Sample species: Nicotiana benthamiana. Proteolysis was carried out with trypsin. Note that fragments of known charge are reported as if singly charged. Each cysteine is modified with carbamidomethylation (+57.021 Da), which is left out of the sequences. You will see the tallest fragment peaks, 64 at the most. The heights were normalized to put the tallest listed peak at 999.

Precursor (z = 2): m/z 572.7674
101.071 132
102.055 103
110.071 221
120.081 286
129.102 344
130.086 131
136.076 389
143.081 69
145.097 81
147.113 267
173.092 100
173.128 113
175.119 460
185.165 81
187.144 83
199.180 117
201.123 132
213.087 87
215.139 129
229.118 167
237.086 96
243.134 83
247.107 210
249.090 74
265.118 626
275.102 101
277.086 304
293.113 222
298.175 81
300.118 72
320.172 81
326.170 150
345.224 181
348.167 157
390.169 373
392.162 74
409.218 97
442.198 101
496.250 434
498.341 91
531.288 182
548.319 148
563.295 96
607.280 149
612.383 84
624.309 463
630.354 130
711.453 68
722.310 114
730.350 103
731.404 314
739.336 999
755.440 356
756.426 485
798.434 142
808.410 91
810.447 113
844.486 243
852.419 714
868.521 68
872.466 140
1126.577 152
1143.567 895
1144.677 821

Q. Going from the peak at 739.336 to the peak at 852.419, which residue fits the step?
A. Gap of 113.083 observed, consistent with residue mass 113.084 for leucine or isoleucine (L/I).

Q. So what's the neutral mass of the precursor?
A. 1143.520 Da [(m/z − 1.00728) × 2].

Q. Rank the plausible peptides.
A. EYLDQSSFR, firm, 99%

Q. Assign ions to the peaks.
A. 175.119 is y1 | 409.218 is y3 | 496.250 is y4 | 624.309 is y5 | 739.336 is y6 | 852.419 is y7 | 293.113 is b2 | 607.280 is y5-NH3 | 722.310 is y6-NH3 | 275.102 is b2-H2O | 102.055 is a1 | 265.118 is a2 | 101.071 is Q immonium | 120.081 is F immonium | 136.076 is Y immonium

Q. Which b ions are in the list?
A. b2.